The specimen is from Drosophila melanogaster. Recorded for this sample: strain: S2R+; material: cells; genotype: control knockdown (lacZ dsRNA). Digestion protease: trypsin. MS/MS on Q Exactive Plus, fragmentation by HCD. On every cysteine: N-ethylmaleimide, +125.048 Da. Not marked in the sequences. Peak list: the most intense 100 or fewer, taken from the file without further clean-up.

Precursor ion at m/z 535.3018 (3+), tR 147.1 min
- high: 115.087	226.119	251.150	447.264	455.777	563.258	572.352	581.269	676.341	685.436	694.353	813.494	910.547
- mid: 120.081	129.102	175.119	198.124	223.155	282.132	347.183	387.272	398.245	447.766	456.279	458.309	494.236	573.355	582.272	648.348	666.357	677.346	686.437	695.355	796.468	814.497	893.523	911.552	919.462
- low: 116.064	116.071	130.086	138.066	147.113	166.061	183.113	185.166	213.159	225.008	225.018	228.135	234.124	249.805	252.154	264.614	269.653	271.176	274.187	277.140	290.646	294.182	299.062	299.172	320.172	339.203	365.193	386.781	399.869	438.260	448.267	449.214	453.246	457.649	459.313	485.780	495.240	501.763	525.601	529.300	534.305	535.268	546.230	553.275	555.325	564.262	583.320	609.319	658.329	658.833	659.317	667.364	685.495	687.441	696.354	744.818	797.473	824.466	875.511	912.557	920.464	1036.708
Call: HLNESLPQLNALVR
Reliability: high, 99%
Formula: C70H118N22O21
Calculated monoisotopic mass: 1602.8842 Da
Explained intensity: 85%
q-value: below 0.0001
Protein match: C11.1, isoform A (c11.1, Q9W350)
Position in protein: 970-983
Precursor neutral mass: 1602.884 Da
Peaks accounted for:
ion	m/z
y(1)	175.119
y(2)	274.187
y(3)	387.272
y(4)	458.309
y(5)	572.352
y(6)	685.436
y(7)	813.494
y(8)	910.547
y(8)^2	455.777
b(2)	251.150
b(3)	365.193
b(4)	494.236
b(5)	581.269
b(6)	694.353
b(8)	919.462
b(11)^2	609.319
y(5)-17	555.325
y(7)-17	796.468
y(8)-17	893.523
y(8)-17^2	447.264
b(3)-18	347.183
b(5)-18	563.258
b(5)-18^2	282.132
b(6)-18	676.341
a(2)	223.155
a(5)	553.275
a(6)	666.357
precursor-18^3	529.300
int(LV-28)	185.166
int(PQ-28)	198.124
int(LV)	213.159
int(PQ)	226.119
int(LN)	228.135
int(LNA)	299.172
int(LPQ)	339.203
int(PQLN)	453.246
b(2)+i	252.154
y(8)-17^2+i	447.766
y(8)-17^2+2i	448.267
y(8)^2+i	456.279
y(4)+i	459.313
b(4)+i	495.240
b(5)-18+i	564.262
y(5)+i	573.355
b(5)+i	582.272
a(6)+i	667.364
b(6)-18+i	677.346
y(6)+i	686.437
y(6)+2i	687.441
b(6)+i	695.355
b(6)+2i	696.354
y(7)-17+i	797.473
y(7)+i	814.497
y(8)+i	911.552
y(8)+2i	912.557
b(8)+i	920.464